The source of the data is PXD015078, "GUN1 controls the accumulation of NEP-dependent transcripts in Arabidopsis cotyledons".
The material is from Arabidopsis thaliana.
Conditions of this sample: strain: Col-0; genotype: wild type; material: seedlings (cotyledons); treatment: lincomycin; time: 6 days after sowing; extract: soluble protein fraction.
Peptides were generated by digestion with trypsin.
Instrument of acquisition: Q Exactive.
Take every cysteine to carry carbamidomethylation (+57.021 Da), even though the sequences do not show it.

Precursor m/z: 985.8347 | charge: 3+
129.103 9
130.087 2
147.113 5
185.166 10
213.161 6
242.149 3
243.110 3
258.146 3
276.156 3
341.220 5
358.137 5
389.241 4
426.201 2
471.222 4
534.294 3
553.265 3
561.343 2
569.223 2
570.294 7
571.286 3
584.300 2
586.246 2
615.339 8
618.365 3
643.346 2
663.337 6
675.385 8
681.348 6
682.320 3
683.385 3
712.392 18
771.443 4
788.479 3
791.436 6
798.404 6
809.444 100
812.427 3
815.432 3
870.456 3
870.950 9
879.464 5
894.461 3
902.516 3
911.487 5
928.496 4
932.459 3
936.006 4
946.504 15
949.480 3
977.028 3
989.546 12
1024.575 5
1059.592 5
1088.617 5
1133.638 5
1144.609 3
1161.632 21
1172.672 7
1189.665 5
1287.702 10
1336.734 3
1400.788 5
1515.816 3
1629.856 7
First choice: AKENSLKPEDYEGGTFTVSNLGGPFGIK (prob. 90%)
Modifications: none; Elemental formula: C132H203N33O44; Precursor mass error: +5.4 ppm; Explained intensity: 16%; Bond coverage: 12 of 27; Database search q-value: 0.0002; Neutral mass: 2954.482 Da; Order taken from the database: A1-L6, P8-T15, P24-I27
Assignments: 147.113 y1 | 561.343 y5 | 618.365 y6 | 675.385 y7 | 788.479 y8 | 902.516 y9 | 989.546 y10 | 1088.617 y11 | 1189.665 y12 | 1336.734 y13 | 643.346 b6 | 771.443 b7 | 129.103 y1-H2O | 130.087 y1-NH3 | 426.201 b4-NH3